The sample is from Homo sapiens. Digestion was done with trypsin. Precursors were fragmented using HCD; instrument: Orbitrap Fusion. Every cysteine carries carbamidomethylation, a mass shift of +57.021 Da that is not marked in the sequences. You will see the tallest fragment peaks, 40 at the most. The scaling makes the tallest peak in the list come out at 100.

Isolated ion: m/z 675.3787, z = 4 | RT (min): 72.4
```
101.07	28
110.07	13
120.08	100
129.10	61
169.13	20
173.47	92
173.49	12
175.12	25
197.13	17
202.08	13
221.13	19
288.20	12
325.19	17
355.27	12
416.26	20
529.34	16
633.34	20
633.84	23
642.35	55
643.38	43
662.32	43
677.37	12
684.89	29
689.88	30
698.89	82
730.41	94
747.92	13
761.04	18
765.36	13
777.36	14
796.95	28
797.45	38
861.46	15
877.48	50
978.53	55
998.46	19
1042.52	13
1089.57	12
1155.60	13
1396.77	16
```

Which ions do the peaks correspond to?
175.12  y1
288.20  y2
416.26  y3
529.34  y4
730.41  y6
877.48  y7
978.53  y8
355.27  b3
642.35  b11++
1396.77  b12
698.89  b12++
796.95  b14++
1089.57  y9-NH3
169.13  b3-H2O++
633.34  b11-H2O++
633.84  b11-NH3++
689.88  b12-H2O++
197.13  int(PV)
202.08  int(SN)
325.19  int(PVQ)
101.07  immonium Q
120.08  immonium F
797.45  b14++ isotope

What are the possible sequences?
KLLEGEENRITIPVQTFSNLQIR
Confidence: confident, 99%

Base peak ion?
Identity of m/z 120.08: immonium F - the immonium ion of phenylalanine.

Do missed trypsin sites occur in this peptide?
2 found, after K1 and R9.